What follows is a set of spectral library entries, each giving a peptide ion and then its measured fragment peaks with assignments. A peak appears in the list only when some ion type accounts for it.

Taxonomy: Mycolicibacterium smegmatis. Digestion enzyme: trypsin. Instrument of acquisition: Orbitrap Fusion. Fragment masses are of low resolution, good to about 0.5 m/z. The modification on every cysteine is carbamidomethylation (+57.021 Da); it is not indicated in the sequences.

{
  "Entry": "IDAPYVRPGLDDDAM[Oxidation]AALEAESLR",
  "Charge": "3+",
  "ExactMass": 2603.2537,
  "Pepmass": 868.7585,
  "mz": [136.2, 157.1, 175.1, 201.1, 229.2, 272.2, 300.2, 375.2, 504.3, 575.4, 686.4, 704.4, 705.4, 817.5, 888.5, 889.5, 895.6, 959.6, 960.6, 973.7, 1153.4, 1188.9],
  "i": [13, 17, 40, 36, 100, 14, 31, 29, 20, 65, 17, 66, 37, 74, 69, 37, 13, 64, 34, 19, 64, 30],
  "ann": ["immonium Y", "y1-H2O", "y1", "a2", "b2", "a3", "b3", "y3", "y4", "y5", "y6-H2O", "y6", "y6 13C", "y7", "y8", "y8 13C", "y17²⁺ or b8-NH3", "y9", "y9 13C", "y18²⁺", "y21²⁺", "y22²⁺"]
}
Confidence in the match: near certain, 99%

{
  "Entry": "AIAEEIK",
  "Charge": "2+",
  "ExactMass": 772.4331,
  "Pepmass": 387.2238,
  "mz": [129.1, 147.1, 157.1, 167.1, 185.2, 260.3, 371.3, 518.3, 589.4, 702.4],
  "i": [19, 31, 100, 4, 32, 19, 13, 4, 26, 2],
  "ann": ["y1-H2O", "y1", "a2", "b2-H2O", "b2", "y2", "y3-H2O", "y4", "y5", "y6"]
}
Confidence in the match: very likely, 95%

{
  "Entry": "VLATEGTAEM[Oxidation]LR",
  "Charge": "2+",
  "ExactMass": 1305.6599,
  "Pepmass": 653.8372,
  "mz": [157.1, 175.1, 185.1, 213.2, 284.1, 288.1, 385.2, 435.3, 564.2, 571.3, 736.4, 737.4, 793.4, 922.4, 923.4, 1023.5, 1094.6, 1095.6],
  "i": [18, 36, 100, 79, 35, 14, 11, 12, 16, 16, 21, 11, 48, 30, 20, 39, 32, 21],
  "ann": ["y1-H2O", "y1", "a2", "b2", "b3", "y2", "b4", "y3", "y4", "b6", "y6", "y6 13C", "y7", "y8", "y8 13C", "y9", "y10", "y10 13C"]
}
Confidence in the match: near certain, 99%